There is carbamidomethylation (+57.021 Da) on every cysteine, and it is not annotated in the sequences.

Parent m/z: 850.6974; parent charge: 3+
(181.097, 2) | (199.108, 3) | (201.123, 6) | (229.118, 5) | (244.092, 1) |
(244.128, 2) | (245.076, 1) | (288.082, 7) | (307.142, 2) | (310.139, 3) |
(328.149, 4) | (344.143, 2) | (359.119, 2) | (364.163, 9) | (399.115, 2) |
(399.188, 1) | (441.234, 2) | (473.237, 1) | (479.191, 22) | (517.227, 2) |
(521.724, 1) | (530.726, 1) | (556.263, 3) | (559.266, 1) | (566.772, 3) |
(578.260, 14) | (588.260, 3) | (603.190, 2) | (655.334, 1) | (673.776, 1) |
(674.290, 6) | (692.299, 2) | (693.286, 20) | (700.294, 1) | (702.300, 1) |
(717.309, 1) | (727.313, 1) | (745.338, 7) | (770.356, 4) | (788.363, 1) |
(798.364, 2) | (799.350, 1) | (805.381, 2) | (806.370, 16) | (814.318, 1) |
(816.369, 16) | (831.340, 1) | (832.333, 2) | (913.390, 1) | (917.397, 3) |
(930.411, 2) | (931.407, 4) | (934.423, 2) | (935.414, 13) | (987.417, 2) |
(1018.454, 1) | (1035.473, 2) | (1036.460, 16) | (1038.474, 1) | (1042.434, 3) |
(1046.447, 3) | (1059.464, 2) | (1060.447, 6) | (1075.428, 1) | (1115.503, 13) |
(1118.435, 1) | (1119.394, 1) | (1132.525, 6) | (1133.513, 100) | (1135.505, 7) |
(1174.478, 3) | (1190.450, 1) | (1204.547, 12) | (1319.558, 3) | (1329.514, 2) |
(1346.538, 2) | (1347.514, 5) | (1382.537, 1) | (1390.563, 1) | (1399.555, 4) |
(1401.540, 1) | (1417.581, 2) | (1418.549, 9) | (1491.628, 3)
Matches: {"VEDKSDAANEN[+0.9840]GDAPTEIDVN[+0.9840]GCK": "85%", "VEDKSDAAN[+0.9840]ENGDAPTEIDVN[+0.9840]GCK": "15%"}
Theoretical neutral mass: 2549.0711 Da
Matched intensity: 81%
Taxon: Flavobacterium johnsoniae
Measured neutral mass: 2549.070 Da
Stretches of unproven order: V1-E2, K4-S5, C23-K24
What each peak is for the leading candidate: 181.097 internal PT-H2O, 199.108 internal PT, 201.123 a2, 229.118 b2, 244.092 internal NE, 244.128 internal DK, 245.076 internal ED, 288.082 internal N[+0.9840]GD, 307.142 y2, 310.139 internal PTE-H2O, 328.149 internal PTE, 344.143 b3, 359.119 internal NEN[+0.9840], 364.163 y3, 399.188 internal APTE, 441.234 internal PTEI, 479.191 y4, 521.724 b10-NH3 2+, 556.263 internal PTEID, 559.266 b5, 578.260 y5, 655.334 internal PTEIDV, 673.776 b13 2+, 674.290 b6, 693.286 y6, 700.294 b14-H2O 2+, 727.313 b7-H2O, 745.338 b7, 788.363 y7-H2O, 798.364 b8-H2O, 799.350 b8-NH3, 806.370 y7, 816.369 b8, 913.390 b9-NH3, 917.397 y8-H2O, 930.411 b9, 935.414 y8, 987.417 y19-H2O 2+, 1018.454 y9-H2O, 1036.460 y9, 1042.434 b10-NH3, 1059.464 b10, 1115.503 y10-H2O, 1133.513 y10, 1174.478 b11, 1204.547 y11, 1319.558 y12, 1329.514 b13-NH3, 1346.538 b13, 1399.555 b14-H2O, 1417.581 b14, 1491.628 y14

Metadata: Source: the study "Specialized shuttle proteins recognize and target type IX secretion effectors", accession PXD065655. The analysed material came from Flavobacterium johnsoniae. The sample: strain: CJ1827 (streptomycin-resistant derivative of ATCC 17061); material: cell lysate; medium: Casitone Yeast Extract (CYE); extract: anti-GFP co-immunoprecipitation after DSSO cross-linking. Enzyme: trypsin. The mass spectrometer used for acquisition was Q Exactive Plus. Peaks come from MaxQuant's processed lists, in which most multiply charged fragments are given as 1+.